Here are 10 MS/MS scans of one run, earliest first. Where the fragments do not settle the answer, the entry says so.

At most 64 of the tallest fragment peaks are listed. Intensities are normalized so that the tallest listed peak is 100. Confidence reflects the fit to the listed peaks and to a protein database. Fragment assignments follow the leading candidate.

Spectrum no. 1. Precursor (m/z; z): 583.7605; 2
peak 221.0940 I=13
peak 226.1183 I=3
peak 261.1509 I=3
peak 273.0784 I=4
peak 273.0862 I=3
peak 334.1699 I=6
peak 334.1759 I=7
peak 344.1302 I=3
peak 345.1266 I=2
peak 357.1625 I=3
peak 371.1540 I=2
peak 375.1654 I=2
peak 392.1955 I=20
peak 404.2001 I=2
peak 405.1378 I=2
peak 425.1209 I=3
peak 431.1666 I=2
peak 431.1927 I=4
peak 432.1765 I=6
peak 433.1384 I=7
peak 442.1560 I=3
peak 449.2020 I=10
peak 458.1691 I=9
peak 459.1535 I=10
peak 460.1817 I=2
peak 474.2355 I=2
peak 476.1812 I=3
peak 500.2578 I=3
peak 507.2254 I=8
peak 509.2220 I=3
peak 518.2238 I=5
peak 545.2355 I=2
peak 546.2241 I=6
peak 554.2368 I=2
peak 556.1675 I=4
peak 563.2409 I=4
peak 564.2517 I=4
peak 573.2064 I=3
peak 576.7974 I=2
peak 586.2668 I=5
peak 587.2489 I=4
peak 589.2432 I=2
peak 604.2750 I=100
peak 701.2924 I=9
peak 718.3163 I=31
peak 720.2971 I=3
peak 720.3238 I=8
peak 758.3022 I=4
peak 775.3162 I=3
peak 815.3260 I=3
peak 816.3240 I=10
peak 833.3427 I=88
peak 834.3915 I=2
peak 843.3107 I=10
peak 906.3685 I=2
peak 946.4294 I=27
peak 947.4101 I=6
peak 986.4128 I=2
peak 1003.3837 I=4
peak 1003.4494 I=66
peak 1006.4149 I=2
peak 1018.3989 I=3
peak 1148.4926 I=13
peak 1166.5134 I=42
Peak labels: 718.3163 [y6+]; 833.3427 [y7+]; 946.4294 [y8+]; 1003.4494 [y9+]; 221.0940 [b2+]; 334.1759 [b3+]; 449.2020 [b4+]; 701.2924 [y6-NH3+]; 815.3260 [y7-H2O+]; 816.3240 [y7-NH3+]; 986.4128 [y9-NH3+]; 431.1927 [b4-H2O+]; 518.2238 [b5-H2O+]; 1003.3837 [b9-NH3+]; 1166.5134 [prec+]
Leading candidate: YGLDSD[Dehydrated]LNC[Carbamidomethyl]K
How sure: tentative
Also possible: YGLDS[Dehydrated]DLNC[Carbamidomethyl]K - tentative
The site of the modification is ambiguous.
Measured neutral mass: 1165.506 Da

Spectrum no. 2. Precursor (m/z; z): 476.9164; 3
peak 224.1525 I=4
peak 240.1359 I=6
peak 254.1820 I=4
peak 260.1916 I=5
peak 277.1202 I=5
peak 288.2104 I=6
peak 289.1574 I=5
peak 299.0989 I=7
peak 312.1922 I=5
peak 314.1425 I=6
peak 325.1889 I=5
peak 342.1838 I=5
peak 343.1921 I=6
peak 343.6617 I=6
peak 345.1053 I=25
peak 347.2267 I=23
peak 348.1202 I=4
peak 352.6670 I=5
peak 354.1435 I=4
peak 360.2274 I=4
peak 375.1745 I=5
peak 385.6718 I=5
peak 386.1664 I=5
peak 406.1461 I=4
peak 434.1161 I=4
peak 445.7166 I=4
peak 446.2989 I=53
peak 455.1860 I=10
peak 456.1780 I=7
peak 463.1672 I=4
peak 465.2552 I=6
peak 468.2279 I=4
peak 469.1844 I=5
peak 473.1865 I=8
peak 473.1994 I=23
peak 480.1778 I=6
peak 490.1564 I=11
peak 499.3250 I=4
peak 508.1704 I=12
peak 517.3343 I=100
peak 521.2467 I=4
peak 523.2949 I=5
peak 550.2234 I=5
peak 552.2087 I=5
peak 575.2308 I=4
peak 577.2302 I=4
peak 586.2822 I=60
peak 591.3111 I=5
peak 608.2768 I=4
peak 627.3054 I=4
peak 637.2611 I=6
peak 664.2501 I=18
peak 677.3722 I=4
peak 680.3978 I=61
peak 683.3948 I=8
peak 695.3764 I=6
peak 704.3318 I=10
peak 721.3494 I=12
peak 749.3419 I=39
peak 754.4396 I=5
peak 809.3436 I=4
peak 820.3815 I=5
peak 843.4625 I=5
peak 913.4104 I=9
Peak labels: 347.2267 [y3+]; 446.2989 [y4+]; 517.3343 [y5+]; 680.3978 [y6+]; 843.4625 [y7+]; 586.2822 [b6+]; 749.3419 [b7+]; 375.1745 [b7++]; 499.3250 [y5-H2O+]; 721.3494 [a7+]; 345.1053 [internal N[Deamidated]GGD]
Leading candidate: LKN[Deamidated]GGDYYAVSLK
How sure: fairly confident
Calculated mass: 1427.7296 Da
Error: -1.6 ppm
Intensity explained: 54%
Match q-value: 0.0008
Measured neutral mass: 1427.727 Da

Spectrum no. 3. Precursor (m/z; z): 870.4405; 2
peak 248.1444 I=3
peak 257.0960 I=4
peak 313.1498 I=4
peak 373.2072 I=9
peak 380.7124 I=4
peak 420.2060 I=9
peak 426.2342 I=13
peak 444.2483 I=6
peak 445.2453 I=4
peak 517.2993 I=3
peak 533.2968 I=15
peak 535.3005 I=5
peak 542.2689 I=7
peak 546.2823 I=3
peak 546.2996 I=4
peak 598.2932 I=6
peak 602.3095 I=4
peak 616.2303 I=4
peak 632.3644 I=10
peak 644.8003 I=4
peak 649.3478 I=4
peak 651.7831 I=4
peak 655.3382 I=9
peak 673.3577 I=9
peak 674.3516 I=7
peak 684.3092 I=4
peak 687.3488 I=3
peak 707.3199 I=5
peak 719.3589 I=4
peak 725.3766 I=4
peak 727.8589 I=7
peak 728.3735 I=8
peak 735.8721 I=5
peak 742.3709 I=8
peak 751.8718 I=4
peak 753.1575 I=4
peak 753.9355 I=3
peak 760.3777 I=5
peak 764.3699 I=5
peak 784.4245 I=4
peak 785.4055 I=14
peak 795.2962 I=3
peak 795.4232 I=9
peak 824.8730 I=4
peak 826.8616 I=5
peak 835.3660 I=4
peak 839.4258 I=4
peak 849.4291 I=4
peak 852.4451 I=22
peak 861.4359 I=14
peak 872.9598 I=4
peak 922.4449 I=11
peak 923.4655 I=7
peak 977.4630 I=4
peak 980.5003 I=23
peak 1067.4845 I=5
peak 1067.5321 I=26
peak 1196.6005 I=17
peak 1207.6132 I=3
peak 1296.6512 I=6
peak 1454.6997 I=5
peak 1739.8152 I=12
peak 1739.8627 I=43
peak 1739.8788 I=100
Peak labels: 420.2060 [y4+]; 533.2968 [y5+]; 632.3644 [y6+]; 795.4232 [y7+]; 852.4451 [y8+]; 923.4655 [y9+]; 980.5003 [y10+]; 1067.5321 [y11+]; 598.2932 [y12++]; 1296.6512 [y13+]; 1454.6997 [y15+]; 727.8589 [y15++]; 373.2072 [b4+]; 444.2483 [b5+]; 673.3577 [b7+]; 760.3777 [b8+]; 1207.6132 [b13+]; 719.3589 [y15-NH3++]; 426.2342 [b5-H2O+]; 655.3382 [b7-H2O+]; 742.3709 [b8-H2O+]; 861.4359 [prec-H2O++]; 1739.8788 [prec+]
Leading candidate: TALSATQSGAGYVLN[Deamidated]GTK
How sure: fairly confident
Calculated mass: 1738.8737 Da
Error: -4.2 ppm
Intensity explained: 56%
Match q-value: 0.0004
Measured neutral mass: 1738.866 Da

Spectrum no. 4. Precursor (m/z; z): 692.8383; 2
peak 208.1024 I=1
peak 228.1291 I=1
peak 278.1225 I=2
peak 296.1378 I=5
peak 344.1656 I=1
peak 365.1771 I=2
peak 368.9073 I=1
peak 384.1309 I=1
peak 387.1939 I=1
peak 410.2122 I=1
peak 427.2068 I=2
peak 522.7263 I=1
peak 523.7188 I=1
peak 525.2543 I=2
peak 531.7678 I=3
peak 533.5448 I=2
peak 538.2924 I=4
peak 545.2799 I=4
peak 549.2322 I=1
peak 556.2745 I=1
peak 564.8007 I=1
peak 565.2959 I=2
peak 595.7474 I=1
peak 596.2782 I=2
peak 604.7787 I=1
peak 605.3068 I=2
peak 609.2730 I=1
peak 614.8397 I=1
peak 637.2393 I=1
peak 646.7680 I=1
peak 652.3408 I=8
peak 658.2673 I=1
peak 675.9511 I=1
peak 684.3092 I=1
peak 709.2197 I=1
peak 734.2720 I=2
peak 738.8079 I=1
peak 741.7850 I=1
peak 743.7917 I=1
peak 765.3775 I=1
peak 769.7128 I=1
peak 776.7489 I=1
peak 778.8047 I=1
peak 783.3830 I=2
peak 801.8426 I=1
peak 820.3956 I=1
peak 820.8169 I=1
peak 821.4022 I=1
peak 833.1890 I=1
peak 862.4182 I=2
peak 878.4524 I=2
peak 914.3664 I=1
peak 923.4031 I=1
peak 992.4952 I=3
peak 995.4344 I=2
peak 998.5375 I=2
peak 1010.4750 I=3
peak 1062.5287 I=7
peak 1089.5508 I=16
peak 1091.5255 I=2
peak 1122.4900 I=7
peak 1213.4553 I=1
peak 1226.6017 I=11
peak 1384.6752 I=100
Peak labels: 565.2959 [y4+]; 878.4524 [y7+]; 992.4952 [y8+]; 1089.5508 [y9+]; 545.2799 [y9++]; 1226.6017 [y10+]; 296.1378 [b3+]; 820.3956 [b8+]; 278.1225 [b3-H2O+]; 1384.6752 [prec+]
Leading candidate: SAHPNDVVGFWR
How sure: leaning
Measured neutral mass: 1383.662 Da

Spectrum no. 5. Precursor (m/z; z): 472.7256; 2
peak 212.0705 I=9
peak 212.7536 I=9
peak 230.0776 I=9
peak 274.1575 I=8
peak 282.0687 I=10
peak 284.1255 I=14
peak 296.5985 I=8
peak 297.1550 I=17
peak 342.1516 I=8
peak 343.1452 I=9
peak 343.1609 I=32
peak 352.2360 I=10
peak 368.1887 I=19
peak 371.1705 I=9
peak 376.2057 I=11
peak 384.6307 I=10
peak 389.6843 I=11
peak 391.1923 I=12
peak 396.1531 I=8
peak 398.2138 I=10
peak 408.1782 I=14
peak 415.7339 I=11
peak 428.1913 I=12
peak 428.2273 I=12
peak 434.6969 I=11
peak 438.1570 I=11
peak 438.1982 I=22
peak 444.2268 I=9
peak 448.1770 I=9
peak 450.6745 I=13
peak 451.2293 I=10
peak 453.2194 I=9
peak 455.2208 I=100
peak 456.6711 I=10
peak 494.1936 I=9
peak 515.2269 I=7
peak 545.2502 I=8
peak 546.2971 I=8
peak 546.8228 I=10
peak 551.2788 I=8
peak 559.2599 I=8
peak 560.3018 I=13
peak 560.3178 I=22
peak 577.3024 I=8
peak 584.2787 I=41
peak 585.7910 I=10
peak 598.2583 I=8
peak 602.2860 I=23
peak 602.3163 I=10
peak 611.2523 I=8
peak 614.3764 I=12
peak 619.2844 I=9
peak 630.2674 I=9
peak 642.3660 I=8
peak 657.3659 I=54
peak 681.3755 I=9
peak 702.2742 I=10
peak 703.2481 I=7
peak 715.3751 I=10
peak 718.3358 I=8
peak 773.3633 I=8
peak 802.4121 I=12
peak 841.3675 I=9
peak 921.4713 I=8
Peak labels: 455.2208 [y5+]; 602.2860 [y6+]; 715.3751 [y7+]; 230.0776 [b2+]; 343.1609 [b3+]; 438.1982 [y5-NH3+]; 212.0705 [b2-H2O+]
Leading candidate: NDIFN[Ammonia-loss]GPGK
How sure: doubtful
Measured neutral mass: 943.437 Da

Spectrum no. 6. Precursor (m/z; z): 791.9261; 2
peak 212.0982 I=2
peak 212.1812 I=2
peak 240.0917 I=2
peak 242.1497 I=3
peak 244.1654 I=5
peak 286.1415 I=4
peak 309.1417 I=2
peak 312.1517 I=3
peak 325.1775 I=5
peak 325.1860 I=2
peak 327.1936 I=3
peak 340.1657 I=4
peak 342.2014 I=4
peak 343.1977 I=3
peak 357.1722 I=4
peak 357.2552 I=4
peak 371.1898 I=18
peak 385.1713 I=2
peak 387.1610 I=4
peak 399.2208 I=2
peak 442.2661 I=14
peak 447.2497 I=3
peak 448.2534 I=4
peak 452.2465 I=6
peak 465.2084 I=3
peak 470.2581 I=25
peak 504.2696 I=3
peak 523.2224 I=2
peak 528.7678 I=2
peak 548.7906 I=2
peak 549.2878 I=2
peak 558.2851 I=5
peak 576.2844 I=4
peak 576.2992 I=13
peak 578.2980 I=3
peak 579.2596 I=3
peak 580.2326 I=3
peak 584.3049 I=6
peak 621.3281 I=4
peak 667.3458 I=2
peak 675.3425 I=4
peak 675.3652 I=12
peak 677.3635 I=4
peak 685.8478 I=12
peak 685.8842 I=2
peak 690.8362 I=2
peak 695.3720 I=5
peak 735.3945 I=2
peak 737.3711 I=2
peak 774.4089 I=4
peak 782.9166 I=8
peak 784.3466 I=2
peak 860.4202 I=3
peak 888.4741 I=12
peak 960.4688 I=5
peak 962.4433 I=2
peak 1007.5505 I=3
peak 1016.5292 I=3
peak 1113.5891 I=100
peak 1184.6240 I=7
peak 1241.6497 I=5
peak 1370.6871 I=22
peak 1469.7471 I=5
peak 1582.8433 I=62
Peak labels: 447.2497 [y4+]; 576.2992 [y5+]; 675.3652 [y6+]; 888.4741 [y8+]; 1016.5292 [y9+]; 1113.5891 [y10+]; 1184.6240 [y11+]; 1241.6497 [y12+]; 621.3281 [y12++]; 1370.6871 [y13+]; 685.8478 [y13++]; 1469.7471 [y14+]; 735.3945 [y14++]; 342.2014 [b3+]; 399.2208 [b4+]; 470.2581 [b5+]; 695.3720 [b7+]; 1007.5505 [b10+]; 558.2851 [y5-H2O+]; 548.7906 [y10-NH3++]; 584.3049 [y11-NH3++]; 452.2465 [b5-H2O+]; 677.3635 [b7-H2O+]; 442.2661 [a5+]; 782.9166 [prec-H2O++]; 1582.8433 [prec+]; 286.1415 [internal VEG]; 549.2878 [y10-NH3++ iso1]
Leading candidate: LVEGAPQNVVENVSK
How sure: confident
Calculated mass: 1581.8362 Da
Error: +0.9 ppm
Intensity explained: 74%
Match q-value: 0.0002
Measured neutral mass: 1581.838 Da

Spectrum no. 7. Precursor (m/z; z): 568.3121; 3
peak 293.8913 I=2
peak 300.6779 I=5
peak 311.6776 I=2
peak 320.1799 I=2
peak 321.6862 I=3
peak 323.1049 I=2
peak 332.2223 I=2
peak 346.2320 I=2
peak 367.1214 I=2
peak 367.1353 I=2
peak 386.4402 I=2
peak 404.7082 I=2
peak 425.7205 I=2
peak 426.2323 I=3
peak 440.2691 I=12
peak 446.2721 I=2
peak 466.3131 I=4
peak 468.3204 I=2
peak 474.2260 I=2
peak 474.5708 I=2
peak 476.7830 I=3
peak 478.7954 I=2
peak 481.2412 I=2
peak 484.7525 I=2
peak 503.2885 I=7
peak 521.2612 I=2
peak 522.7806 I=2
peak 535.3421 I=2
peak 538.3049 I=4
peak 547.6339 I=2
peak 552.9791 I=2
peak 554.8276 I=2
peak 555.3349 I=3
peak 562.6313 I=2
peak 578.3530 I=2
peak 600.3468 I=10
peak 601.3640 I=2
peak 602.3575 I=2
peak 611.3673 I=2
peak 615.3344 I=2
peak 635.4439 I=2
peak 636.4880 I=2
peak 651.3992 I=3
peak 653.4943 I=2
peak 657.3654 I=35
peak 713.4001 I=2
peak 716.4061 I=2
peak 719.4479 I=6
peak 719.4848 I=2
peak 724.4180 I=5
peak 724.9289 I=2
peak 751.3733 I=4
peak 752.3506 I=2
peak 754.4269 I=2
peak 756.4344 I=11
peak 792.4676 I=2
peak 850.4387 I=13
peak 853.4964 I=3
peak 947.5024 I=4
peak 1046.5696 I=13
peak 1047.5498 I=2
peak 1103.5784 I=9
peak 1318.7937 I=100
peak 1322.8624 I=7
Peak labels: 446.2721 [y4+]; 503.2885 [y5+]; 600.3468 [y6+]; 300.6779 [y6++]; 657.3654 [y7+]; 756.4344 [y8+]; 853.4964 [y9+]; 476.7830 [y10++]; 554.8276 [y11++]; 611.3673 [y12++]; 1318.7937 [y13+]; 724.4180 [y14++]; 751.3733 [b7+]; 850.4387 [b8+]; 425.7205 [b8++]; 947.5024 [b9+]; 1046.5696 [b10+]; 1103.5784 [b11+]; 320.1799 [y7-H2O++]; 651.3992 [y13-NH3++]; 367.1214 [b4-H2O+]; 562.6313 [prec-NH3+++]; 426.2323 [internal PGTLG]; 466.3131 [internal PIRV]
Leading candidate: DT[Dehydrated]GEPIRVPVGPGTLGR
How sure: tentative
Also possible: D[Dehydrated]TGEPIRVPVGPGTLGR - tentative
The site of the modification is ambiguous.
Measured neutral mass: 1701.914 Da

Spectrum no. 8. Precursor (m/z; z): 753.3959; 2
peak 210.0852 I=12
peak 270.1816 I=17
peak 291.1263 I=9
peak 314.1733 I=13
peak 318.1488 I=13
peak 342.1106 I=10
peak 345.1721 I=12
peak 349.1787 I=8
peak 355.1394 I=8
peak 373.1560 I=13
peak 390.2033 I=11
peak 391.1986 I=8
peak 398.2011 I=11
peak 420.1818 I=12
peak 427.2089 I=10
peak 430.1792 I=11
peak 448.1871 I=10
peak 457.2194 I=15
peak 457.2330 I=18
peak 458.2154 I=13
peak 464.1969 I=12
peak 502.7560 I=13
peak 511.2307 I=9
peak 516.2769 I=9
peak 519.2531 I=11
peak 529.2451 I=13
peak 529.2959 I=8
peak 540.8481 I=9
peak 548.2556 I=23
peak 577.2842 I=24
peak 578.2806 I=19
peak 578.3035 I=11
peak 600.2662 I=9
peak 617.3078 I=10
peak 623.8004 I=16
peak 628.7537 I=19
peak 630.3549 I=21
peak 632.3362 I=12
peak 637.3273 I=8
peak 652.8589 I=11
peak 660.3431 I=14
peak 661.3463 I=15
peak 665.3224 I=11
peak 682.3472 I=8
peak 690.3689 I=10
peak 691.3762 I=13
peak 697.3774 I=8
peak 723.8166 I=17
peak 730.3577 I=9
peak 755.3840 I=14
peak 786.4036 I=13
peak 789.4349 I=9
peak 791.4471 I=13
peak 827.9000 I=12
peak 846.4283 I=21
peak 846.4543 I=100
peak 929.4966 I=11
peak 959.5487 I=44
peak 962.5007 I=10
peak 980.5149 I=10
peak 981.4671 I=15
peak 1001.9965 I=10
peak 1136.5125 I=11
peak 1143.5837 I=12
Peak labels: 349.1787 [y3+]; 464.1969 [y4+]; 577.2842 [y5+]; 690.3689 [y6+]; 789.4349 [y7+]; 846.4543 [y8+]; 959.5487 [y9+]; 448.1871 [b5+]; 660.3431 [b7+]; 929.4966 [b10+]; 373.1560 [b4-H2O+]; 430.1792 [b5-H2O+]; 529.2451 [b6-H2O+]; 270.1816 [internal GVI]; 457.2330 [internal ILDD]
Leading candidate: MASTGVIGVILDDSK
How sure: confident
Calculated mass: 1504.7807 Da
Error: -2.3 ppm
Intensity explained: 34%
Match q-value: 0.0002
Measured neutral mass: 1504.777 Da

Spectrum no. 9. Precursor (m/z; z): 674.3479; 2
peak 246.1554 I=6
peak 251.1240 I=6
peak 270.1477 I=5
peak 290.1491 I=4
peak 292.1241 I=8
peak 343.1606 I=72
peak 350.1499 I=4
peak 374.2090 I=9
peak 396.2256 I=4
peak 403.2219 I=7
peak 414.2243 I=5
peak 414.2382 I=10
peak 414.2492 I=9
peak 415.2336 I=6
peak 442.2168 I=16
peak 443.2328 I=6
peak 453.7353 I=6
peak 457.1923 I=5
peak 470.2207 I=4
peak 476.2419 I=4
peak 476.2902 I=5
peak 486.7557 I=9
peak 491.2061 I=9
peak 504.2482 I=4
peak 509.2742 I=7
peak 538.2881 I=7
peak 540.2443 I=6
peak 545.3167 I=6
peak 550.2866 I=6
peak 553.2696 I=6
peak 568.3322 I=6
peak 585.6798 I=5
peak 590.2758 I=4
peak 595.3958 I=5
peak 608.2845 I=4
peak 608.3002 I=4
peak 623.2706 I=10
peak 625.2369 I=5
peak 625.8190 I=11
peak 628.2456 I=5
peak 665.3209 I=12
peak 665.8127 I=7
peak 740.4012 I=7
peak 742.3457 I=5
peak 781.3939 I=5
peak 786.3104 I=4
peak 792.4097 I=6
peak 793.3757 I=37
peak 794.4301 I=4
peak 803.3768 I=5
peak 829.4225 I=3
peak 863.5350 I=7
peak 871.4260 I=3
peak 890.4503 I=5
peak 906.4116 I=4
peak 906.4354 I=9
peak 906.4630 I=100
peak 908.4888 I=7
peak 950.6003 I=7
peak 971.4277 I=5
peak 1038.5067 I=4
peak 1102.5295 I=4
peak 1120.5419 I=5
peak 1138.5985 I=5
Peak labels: 290.1491 [y2+]; 403.2219 [y3+]; 550.2866 [y4+]; 665.3209 [y5+]; 793.3757 [y6+]; 906.4630 [y7+]; 453.7353 [y7++]; 343.1606 [b3+]; 1102.5295 [y9-NH3+]; 538.2881 [b5-NH3+]
Leading candidate: LDNVLQDFIDR
How sure: confident
Calculated mass: 1346.6830 Da
Error: -1.3 ppm
Intensity explained: 44%
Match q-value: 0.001
Measured neutral mass: 1346.681 Da

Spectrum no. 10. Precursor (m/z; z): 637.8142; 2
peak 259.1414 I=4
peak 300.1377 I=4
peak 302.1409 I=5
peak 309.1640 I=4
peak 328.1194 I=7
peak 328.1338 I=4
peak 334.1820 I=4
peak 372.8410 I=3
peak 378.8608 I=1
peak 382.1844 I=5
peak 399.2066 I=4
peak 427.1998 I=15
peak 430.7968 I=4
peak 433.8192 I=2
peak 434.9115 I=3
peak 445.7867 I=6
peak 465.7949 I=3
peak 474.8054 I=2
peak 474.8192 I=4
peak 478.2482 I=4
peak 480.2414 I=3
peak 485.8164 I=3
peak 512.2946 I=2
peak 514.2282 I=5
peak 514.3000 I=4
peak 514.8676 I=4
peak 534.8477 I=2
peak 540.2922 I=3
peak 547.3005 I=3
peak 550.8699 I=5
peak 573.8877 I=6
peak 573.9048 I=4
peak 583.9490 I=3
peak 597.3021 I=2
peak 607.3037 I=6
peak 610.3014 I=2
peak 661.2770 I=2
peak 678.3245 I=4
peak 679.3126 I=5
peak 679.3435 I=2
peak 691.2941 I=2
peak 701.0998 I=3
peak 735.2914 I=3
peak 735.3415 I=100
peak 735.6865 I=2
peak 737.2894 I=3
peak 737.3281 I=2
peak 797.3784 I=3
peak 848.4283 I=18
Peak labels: 478.2482 [y4+]; 678.3245 [y6+]; 735.3415 [y7+]; 848.4283 [y8+]; 328.1338 [b3+]; 427.1998 [b4+]; 540.2922 [b5+]; 597.3021 [b6+]; 797.3784 [b8+]; 259.1414 [y2-NH3+]; 300.1377 [a3+]; 399.2066 [a4+]
Leading candidate: C[Pyro-carbamidomethyl]ALVIGAEAMTR
How sure: tentative
Measured neutral mass: 1273.614 Da

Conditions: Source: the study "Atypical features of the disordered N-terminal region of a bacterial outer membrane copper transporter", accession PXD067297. Material from Caulobacter vibrioides NA1000 was analysed. Recorded for this sample: strain: NA1000; medium: PYE. The peptides result from digestion with trypsin. Note that the instrument was timsTOF Pro.